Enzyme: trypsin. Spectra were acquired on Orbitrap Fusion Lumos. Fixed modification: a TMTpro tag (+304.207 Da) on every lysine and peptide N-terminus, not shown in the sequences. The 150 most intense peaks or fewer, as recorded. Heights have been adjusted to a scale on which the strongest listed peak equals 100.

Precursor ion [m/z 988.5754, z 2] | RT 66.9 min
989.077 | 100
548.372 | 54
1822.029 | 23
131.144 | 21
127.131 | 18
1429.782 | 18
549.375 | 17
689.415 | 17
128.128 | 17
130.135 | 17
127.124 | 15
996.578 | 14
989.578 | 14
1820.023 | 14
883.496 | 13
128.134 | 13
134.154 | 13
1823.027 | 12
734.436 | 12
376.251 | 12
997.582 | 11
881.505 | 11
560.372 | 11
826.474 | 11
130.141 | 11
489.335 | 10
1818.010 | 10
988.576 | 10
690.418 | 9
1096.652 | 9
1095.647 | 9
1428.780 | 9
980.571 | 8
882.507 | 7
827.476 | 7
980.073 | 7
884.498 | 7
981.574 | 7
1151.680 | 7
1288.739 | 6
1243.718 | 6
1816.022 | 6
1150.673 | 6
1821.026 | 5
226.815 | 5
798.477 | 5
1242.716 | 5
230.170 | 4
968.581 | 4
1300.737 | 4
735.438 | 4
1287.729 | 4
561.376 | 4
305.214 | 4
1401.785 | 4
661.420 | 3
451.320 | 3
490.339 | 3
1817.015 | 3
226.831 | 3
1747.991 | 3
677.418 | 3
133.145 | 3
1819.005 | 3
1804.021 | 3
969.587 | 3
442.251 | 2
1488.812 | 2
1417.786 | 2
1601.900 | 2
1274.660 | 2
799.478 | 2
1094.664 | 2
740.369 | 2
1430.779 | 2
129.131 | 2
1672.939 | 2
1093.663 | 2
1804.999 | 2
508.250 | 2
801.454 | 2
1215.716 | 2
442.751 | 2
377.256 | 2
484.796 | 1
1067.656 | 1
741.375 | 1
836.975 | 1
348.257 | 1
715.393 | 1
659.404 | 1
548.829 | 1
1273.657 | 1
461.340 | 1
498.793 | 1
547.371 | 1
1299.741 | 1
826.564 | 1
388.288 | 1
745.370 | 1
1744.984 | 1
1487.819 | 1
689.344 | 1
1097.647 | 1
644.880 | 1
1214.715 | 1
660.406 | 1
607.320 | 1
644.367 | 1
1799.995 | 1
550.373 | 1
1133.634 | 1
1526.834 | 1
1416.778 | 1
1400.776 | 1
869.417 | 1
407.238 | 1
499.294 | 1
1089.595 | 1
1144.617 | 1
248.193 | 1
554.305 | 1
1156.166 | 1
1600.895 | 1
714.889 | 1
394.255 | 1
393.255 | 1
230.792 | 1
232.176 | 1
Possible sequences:
1. ALAEHGIVFGEPK	almost certain
Calculated mass: 1975.1388 Da
Intensity explained: 61%
Bonds covered: 12 of 12
Observed mass: 1975.136 Da
Order taken from the database: none
Assigned peaks: 127.124 is reporter ion, 127.131 is reporter ion, 128.128 is reporter ion, 128.134 is reporter ion, 129.131 is reporter ion, 130.135 is reporter ion, 130.141 is reporter ion, 131.144 is reporter ion, 133.145 is reporter ion, 134.154 is reporter ion, 305.214 is tag ion, 348.257 is a1, 376.251 is b1, 377.256 is b1 isotope, 407.238 is int(HGIV), 442.251 is b6^2, 442.751 is b6^2 isotope, 451.320 is y1, 461.340 is a2, 489.335 is b2, 490.339 is b2 isotope, 498.793 is b7^2, 499.294 is b7^2 isotope, 548.372 is y2, 549.375 is y2 isotope, 560.372 is b3, 561.376 is b3 isotope, 644.367 is y9^2, 659.404 is y3-18, 660.406 is y3-18 isotope, 661.420 is a4, 677.418 is y3, 689.415 is b4, 690.418 is b4 isotope, 714.889 is b11^2, 734.436 is y4, 735.438 is y4 isotope, 798.477 is a5, 799.478 is a5 isotope, 826.474 is b5, 827.476 is b5 isotope, 881.505 is y5, 882.507 is y5 isotope, 883.496 is b6, 884.498 is b6 isotope, 968.581 is a7, 969.587 is a7 isotope, 988.576 is precursor^2, 996.578 is b7, 997.582 is b7 isotope, 1067.656 is a8, 1093.663 is y7, 1094.664 is y7 isotope, 1095.647 is b8, 1096.652 is b8 isotope, 1097.647 is b8 2nd isotope, 1150.673 is y8, 1151.680 is y8 isotope, 1214.715 is a9, 1242.716 is b9, 1243.718 is b9 isotope, 1287.729 is y9, 1299.741 is b10, 1400.776 is a11, 1416.778 is y10, 1428.780 is b11, 1487.819 is y11, 1600.895 is y12